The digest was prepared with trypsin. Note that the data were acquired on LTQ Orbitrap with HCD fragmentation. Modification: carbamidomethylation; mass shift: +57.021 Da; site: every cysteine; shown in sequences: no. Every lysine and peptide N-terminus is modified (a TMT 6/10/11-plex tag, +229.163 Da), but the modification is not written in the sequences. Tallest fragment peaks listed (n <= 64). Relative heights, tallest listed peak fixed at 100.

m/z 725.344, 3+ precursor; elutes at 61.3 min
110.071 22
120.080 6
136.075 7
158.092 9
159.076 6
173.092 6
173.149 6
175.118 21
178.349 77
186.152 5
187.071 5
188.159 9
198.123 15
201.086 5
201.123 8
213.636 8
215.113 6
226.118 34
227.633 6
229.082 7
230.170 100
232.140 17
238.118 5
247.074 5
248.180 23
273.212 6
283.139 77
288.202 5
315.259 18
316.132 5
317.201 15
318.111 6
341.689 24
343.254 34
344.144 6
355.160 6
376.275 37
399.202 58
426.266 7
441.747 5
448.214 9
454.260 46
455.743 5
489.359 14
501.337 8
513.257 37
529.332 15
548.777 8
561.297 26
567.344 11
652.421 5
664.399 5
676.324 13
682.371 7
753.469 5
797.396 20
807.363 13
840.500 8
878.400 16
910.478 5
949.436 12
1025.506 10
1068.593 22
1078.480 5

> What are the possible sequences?
SHIDDLDAEAAMDISEGR [high]

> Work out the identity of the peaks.
175.118 -> y1; 232.140 -> y2; 448.214 -> y4; 561.297 -> y5; 676.324 -> y6; 807.363 -> y7; 878.400 -> y8; 949.436 -> y9; 1078.480 -> y10; 317.201 -> b1; 454.260 -> b2; 227.633 -> b2^2; 567.344 -> b3; 682.371 -> b4; 341.689 -> b4^2; 797.396 -> b5; 399.202 -> b5^2; 910.478 -> b6; 455.743 -> b6^2; 1025.506 -> b7; 513.257 -> b7^2; 548.777 -> b8^2; 158.092 -> y1-NH3; 215.113 -> y2-NH3; 426.266 -> a2; 159.076 -> int DA-CO; 173.092 -> int AE-CO; 187.071 -> int DA; 201.086 -> int AE; 201.123 -> int IS; 247.074 -> int MD; 318.111 -> int AMD; 344.144 -> int IDD; 110.071 -> imm H; 230.170 -> intact tag

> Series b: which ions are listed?
b1, b2, b3, b4, b5, b6, b7 and b8.